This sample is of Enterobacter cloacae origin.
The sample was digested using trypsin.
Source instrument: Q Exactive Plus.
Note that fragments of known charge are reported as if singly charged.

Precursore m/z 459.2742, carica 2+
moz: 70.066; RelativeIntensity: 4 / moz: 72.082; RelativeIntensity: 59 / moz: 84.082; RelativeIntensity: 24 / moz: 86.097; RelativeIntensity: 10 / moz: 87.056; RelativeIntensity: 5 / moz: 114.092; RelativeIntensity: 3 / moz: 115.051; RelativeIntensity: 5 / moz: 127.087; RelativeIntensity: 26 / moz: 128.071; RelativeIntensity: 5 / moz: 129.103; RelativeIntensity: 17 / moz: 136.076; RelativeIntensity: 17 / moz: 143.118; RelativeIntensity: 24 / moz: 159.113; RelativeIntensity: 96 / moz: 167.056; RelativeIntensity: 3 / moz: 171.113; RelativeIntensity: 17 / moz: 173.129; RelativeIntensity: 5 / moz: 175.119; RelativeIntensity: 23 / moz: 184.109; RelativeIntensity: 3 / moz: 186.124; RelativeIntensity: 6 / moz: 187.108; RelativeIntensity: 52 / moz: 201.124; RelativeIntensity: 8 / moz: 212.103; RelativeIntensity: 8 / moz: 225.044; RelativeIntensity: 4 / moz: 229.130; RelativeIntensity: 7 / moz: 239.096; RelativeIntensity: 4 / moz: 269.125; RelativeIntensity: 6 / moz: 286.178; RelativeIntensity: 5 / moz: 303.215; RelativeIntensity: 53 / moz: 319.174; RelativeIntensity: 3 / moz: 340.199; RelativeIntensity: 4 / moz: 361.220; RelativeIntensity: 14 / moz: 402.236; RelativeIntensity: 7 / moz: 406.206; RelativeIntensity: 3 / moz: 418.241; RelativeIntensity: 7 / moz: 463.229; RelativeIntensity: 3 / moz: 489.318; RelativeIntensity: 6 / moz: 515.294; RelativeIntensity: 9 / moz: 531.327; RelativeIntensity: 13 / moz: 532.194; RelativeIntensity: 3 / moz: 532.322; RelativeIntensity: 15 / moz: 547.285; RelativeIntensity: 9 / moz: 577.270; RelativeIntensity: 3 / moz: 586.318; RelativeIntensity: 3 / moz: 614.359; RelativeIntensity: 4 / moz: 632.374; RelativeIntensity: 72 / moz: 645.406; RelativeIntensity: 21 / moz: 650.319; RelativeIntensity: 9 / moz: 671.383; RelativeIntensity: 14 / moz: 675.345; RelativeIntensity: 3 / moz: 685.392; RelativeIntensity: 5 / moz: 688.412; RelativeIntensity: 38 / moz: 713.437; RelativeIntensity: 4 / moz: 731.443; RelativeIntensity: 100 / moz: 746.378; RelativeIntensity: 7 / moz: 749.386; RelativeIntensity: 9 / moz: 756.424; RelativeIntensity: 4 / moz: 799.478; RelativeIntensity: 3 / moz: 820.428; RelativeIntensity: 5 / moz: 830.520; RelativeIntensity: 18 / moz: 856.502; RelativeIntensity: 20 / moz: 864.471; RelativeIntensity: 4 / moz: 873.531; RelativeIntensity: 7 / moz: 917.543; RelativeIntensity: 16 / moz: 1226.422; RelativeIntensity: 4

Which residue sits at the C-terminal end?
Arginine, i.e. R.

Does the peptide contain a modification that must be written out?
No modification to report.

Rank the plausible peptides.
SVVTLDKR
ID confidence: 0.99

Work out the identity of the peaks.
- imm V, 72.08
- imm K-17, 84.08
- imm L/I, 86.10
- a2, 159.11
- int VT-28, 173.13
- y1, 175.12
- b2, 187.11
- int VT, 201.12
- b3, 286.18
- y2, 303.22
- y3, 418.24
- y4, 531.33
- y5-18, 614.36
- y5, 632.37
- y6-18, 713.44
- y6, 731.44
- y7, 830.52
- p, 917.54